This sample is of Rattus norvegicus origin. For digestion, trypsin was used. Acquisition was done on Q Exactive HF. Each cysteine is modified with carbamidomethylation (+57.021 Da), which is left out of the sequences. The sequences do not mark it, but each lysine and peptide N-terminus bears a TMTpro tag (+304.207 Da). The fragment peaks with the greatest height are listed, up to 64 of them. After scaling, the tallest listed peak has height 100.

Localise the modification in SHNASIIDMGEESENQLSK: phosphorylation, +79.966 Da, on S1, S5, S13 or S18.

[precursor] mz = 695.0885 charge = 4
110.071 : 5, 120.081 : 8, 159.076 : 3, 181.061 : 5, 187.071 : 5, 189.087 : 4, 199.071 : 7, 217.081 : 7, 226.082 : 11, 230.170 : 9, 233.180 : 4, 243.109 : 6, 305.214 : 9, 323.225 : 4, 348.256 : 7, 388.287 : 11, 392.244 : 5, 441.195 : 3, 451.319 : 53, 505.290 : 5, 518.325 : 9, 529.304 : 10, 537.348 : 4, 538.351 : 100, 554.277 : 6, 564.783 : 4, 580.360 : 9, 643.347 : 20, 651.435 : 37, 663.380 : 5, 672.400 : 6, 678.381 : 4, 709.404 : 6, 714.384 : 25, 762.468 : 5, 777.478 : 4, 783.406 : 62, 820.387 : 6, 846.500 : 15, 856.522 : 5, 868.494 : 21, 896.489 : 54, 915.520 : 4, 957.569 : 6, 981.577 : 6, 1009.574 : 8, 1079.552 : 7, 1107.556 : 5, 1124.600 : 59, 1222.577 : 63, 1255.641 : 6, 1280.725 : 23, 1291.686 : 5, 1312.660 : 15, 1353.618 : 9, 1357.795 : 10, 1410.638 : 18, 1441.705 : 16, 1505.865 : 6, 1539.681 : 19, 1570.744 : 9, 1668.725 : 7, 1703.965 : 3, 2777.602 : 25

The position is S5, as in SHNAS(ph)IIDMGEESENQLSK. A fit to b2 at 529.304, b3 at 643.347 and b4 at 714.384 is obtained with S5 and not with S1. Compatible with b8 at 1222.577, b10 at 1410.638 and b11 at 1539.681: S5. Not compatible: S13. Ion(s) y2 at 538.351, y3 at 651.435 and b8 at 1222.577: match for S5, no match for S18.

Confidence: 0.99
Peak annotations: {"538.35": "y2", "1222.58": "b8", "783.41": "b5-H3PO4", "1124.60": "b8-H3PO4", "896.49": "b6-H3PO4", "451.32": "y1", "651.44": "y3", "714.38": "b4", "643.35": "b3", "1539.68": "b11", "1410.64": "b10", "1441.71": "b11-H3PO4", "1312.66": "b10-H3PO4", "529.30": "b2", "305.21": "tag ion", "1570.74": "b12-H3PO4", "1353.62": "b9", "1009.57": "b7-H3PO4", "217.08": "int(ES)", "1668.73": "b12", "199.07": "int(ES-H2O)", "1079.55": "a7", "1255.64": "b9-H3PO4", "554.28": "b7^2+", "243.11": "int(NQ)", "110.07": "immonium H", "187.07": "int(GE)", "505.29": "b7-H3PO4^2+", "1107.56": "b7", "762.47": "y4-NH3", "392.24": "b1", "189.09": "int(ES-CO)", "159.08": "int(GE-CO)", "441.20": "b5^2+"}